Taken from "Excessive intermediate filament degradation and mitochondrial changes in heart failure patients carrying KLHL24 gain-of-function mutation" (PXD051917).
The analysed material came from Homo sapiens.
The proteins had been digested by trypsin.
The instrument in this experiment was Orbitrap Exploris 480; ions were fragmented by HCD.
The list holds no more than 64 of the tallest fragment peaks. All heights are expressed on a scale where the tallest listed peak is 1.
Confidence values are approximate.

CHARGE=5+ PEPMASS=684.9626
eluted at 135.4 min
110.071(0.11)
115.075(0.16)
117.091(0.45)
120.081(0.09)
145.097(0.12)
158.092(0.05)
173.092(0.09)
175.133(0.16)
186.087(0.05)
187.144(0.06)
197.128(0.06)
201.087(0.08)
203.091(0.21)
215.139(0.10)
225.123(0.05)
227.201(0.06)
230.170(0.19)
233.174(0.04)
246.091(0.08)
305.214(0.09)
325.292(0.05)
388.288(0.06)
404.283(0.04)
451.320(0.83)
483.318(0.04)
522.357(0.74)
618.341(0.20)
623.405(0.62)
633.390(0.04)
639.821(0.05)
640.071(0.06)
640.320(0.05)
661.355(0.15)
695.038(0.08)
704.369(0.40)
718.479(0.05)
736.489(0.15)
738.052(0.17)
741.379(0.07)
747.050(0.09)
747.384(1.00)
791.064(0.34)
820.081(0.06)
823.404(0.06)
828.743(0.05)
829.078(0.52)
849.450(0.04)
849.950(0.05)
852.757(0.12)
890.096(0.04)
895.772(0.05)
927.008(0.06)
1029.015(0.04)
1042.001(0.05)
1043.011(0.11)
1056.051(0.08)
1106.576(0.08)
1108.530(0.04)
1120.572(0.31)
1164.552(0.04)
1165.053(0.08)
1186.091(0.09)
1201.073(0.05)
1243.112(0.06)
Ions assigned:
y1 +K(+304.21)	451.320
y2 +A	522.357
y3 +T	623.405
y4 +L	736.489
b1 +(+304.21)-V	404.283
b3²⁺ +K(+304.21)E	483.318
b10²⁺	927.008
b10³⁺	618.341
b11³⁺ +E	661.355
b12²⁺ +E	1056.051
b12³⁺	704.369
b13²⁺ +E	1120.572
b13³⁺	747.384
b14²⁺ +M	1186.091
b14³⁺	791.064
b15²⁺ +N	1243.112
b15³⁺	829.078
b16³⁺ +A	852.757
b17³⁺ +E	895.772
y4-H2O	718.479
TA-CO internal	145.097
NA-CO internal	158.092
TA internal	173.092
NA internal	186.087
LT-CO internal	187.144
LT-H2O internal	197.128
AE internal	201.087
LT internal	215.139
MN internal	246.091
cleaved tag	305.214
Sequence: (+304.21)-VK(+304.21)EMNERLEDEEEMNAELTAK(+304.21)
Reliability: confident, 99%
Elemental formula: C126[13C]21H245N31[15N]6O50S2
Precursor error: +0.9 ppm
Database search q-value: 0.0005